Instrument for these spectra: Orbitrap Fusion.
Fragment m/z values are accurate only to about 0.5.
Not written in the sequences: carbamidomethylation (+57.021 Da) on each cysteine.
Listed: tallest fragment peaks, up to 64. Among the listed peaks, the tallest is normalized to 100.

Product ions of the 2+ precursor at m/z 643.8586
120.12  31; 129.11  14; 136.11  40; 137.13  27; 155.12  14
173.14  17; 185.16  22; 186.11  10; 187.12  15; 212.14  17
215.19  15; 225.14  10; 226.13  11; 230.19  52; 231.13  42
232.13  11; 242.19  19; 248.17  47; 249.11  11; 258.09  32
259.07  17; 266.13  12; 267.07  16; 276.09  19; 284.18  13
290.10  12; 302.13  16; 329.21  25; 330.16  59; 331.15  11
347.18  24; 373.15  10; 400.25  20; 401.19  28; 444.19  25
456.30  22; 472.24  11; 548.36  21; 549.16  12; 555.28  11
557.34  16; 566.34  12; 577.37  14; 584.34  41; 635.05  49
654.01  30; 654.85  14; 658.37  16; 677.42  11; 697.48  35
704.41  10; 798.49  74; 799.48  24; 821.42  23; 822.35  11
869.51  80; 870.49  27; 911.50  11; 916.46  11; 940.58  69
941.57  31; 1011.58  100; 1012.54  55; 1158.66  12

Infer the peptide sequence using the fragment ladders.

Precursor m/z = 643.8586, charge = 2+, neutral mass = 1285.703 Da.

y ions in order from the C-terminus, measured from water plus a proton (19.018):
y? 185.16: +166.14 = residues left unassigned
y? 242.19: +57.03 = G
y? 456.30: +214.11 = perhaps D + V, or L/I + T (order unknown)
y? 584.34: +128.04 = K/Q
y? 697.48: +113.14 = L/I
y? 798.49: +101.01 = T
y? 869.51: +71.02 = A
y? 940.58: +71.07 = A
y? 1011.58: +71.00 = A
y? 1158.66: +147.08 = F
MH+ minus the last y ion: 128.05 = K/Q

Reading the b ions from the N-terminus, with a proton (1.007) as the start:
b2 276.09: +275.08 = perhaps C(+57.02) + D, or F + K/Q, or K/Q + M(+15.99) (order unknown)
b3 347.18: +71.09 = A

The steps fix (K/Q)FAAATL(K/Q){214.11}G{166.14}, where a mass stands for residues that they leave open. Leu and Ile weigh the same, so both are written L.

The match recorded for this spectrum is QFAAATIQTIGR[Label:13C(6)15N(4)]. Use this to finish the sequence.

The gap of 214.11 is TI, calculated 214.132.
The gap of 166.14 is R[Label:13C(6)15N(4)], calculated 166.109.
Its calculated mass is 1285.702 Da, and the precursor gives 1285.703.

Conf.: 99%
Assigned peaks:
  185.16 y_1
  242.19 y_2
  456.30 y_4
  584.34 y_5
  697.48 y_6
  798.49 y_7
  869.51 y_8
  940.58 y_9
  1011.58 y_10
  1158.66 y_11
  276.09 b_2
  347.18 b_3
  225.14 y_2-NH3
  566.34 y_5-H2O
  258.09 b_2-H2O
  329.21 b_3-H2O
  330.16 b_3-NH3
  400.25 b_4-H2O
  401.19 b_4-NH3
  472.24 b_5-NH3
  248.17 a_2
  635.05 precursor-H2O++
  120.12 Imm-F
  799.48 y_7 iso1
  870.49 y_8 iso1
  941.57 y_9 iso1
  1012.54 y_10 iso1